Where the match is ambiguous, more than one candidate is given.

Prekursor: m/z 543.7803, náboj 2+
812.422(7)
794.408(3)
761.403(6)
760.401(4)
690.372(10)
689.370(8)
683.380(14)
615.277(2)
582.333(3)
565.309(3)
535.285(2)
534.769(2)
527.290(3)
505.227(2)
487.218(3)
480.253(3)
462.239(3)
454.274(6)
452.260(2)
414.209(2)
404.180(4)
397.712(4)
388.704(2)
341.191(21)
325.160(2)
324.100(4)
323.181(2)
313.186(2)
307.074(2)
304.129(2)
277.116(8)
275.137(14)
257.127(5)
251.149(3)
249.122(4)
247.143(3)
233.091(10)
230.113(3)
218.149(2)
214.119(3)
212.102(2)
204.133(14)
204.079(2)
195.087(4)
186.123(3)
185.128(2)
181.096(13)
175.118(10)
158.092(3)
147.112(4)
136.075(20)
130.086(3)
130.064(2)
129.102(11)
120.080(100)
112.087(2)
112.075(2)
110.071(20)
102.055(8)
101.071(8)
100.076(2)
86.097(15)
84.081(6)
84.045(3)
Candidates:
- (+27.99)-VFETQIHGK - 85%
Modifications: formylation on the N-terminus
Formula: C49H75N13O15
Calculated monoisotopic mass: 1085.5506 Da
Precursor error: -4.1 ppm
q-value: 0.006
Order taken from the database: none
Fragment matches:
812.422(7) [y7]
794.408(3) [y7-H2O]
761.403(6) [?]
760.401(4) [?]
690.372(10) [?]
689.370(8) [?]
683.380(14) [y6]
615.277(2) [b5-H2O]
582.333(3) [y5]
565.309(3) [y5-NH3]
535.285(2) [?]
534.769(2) [precursor-H2O^2]
527.290(3) [?]
505.227(2) [b4]
487.218(3) [b4-H2O]
480.253(3) [y8^2]
462.239(3) [?]
454.274(6) [y4]
452.260(2) [?]
414.209(2) [?]
404.180(4) [b3]
397.712(4) [y7-H2O^2]
388.704(2) [?]
341.191(21) [y3]
325.160(2) [?]
324.100(4) [?]
323.181(2) [y3-H2O]
313.186(2) [?]
307.074(2) [?]
304.129(2) [?]
277.116(8) [int. FE]
275.137(14) [b2]
257.127(5) [b2-H2O]
251.149(3) [int. IH]
249.122(4) [int. FE-CO]
247.143(3) [a2]
233.091(10) [?]
230.113(3) [int. TQ]
218.149(2) [?]
214.119(3) [?]
212.102(2) [int. TQ-H2O]
204.133(14) [y2]
204.079(2) [?]
195.087(4) [int. HG]
186.123(3) [y2-H2O]
185.128(2) [?]
181.096(13) [?]
175.118(10) [?]
158.092(3) [?]
147.112(4) [y1]
136.075(20) [?]
130.086(3) [y1-NH3]
130.064(2) [?]
129.102(11) [y1-H2O]
120.080(100) [imm(F)]
112.087(2) [?]
112.075(2) [?]
110.071(20) [imm(H)]
102.055(8) [imm(E)]
101.071(8) [imm(Q)]
100.076(2) [a1]
86.097(15) [imm(L/I)]
84.081(6) [imm(K-NH3)]
84.045(3) [imm(E-H2O)]

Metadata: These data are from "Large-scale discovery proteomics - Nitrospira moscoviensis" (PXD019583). The material is from Nitrospira moscoviensis. Soluble proteins: bead/sonication lysis, TCA precipitation, urea, DTT/IAM, trypsin, high pH RP fractionation (8 fractions). Membranes: French press, ultracentrifugation, DDM solubilisation, LysC/trypsin/chymotrypsin digests, Oasis HLB. Nano-LC DDA on Q Exactive Plus, duplicate injections. Experimental condition: run type: fraction series; strain: M-1; genome: NZ_CP011801.1; material: cells; medium: NOB mineral salts medium with nitrite; setting: membrane bioreactor, steady state; extract: soluble protein fraction, high pH reversed-phase fractionated; fraction: high pH fraction 4. Digested with trypsin.